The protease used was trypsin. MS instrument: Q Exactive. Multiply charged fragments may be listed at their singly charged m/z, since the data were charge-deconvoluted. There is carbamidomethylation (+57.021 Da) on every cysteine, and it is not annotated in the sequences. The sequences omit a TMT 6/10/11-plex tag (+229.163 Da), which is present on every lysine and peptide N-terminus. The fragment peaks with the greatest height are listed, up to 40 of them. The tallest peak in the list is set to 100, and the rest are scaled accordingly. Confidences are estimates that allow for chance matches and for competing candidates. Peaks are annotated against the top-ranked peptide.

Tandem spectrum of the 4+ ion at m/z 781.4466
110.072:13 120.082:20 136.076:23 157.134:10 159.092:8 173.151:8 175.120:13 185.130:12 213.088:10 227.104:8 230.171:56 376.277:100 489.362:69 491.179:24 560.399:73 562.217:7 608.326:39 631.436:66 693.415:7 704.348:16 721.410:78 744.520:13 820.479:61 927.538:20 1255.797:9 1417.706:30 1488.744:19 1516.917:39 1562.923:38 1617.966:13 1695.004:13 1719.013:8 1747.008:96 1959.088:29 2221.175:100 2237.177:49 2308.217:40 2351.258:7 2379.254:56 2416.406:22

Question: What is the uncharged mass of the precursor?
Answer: 3121.757 Da, i.e. (m/z − 1.00728) × 4.

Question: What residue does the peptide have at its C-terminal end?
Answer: Lysine, i.e. K.

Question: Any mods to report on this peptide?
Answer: No reportable modification.

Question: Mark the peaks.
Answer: 376.28 is y1, 489.36 is y2, 560.40 is y3, 631.44 is y4, 744.52 is y5, 608.33 is b3, 721.41 is b4, 820.48 is b5, 1516.92 is b9, 1617.97 is b10, 1747.01 is b11, 1959.09 is b13, 2237.18 is b15, 2308.22 is b16, 2379.25 is b17, 693.42 is a4, 1719.01 is a11, 2351.26 is a17, 157.13 is int(AL-CO), 185.13 is int(AL), 213.09 is int(PD), 227.10 is int(PE), 491.18 is int(PDYD), 562.22 is int(PDYDA), 927.54 is int(PEIKTE), 136.08 is imm Y, 230.17 is cleaved tag

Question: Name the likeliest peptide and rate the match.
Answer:
* YSQLVPEIKTEPDYDAALAALK (99%)

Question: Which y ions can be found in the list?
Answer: y1, y2, y3, y4 and y5.

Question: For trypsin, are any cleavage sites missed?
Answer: Cleavage was missed after K9, for a total of 1.

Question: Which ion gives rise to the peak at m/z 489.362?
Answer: The peak at m/z 489.362 belongs to y2, i.e. the last 2 residues (LK), charge 1+.

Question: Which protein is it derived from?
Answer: Thiol peroxidase (tpx, Q0K6X1), residues 145 to 166.